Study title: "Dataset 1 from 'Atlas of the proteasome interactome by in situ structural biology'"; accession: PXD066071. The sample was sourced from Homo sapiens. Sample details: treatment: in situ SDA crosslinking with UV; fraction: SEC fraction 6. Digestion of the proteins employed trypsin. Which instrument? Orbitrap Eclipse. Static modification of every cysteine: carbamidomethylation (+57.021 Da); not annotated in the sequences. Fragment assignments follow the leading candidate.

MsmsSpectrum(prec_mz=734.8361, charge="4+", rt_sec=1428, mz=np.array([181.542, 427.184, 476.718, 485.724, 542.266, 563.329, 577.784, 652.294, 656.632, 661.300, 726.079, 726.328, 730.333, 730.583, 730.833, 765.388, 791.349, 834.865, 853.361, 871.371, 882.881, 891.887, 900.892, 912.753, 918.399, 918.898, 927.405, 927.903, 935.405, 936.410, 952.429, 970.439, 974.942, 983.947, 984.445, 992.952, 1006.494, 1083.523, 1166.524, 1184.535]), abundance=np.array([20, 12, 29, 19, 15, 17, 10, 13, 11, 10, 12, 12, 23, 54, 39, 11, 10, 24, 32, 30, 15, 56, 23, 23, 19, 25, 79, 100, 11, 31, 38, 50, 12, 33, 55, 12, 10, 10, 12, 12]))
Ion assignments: none made
Interpretation: unknown
Neutral mass: 2935.315 Da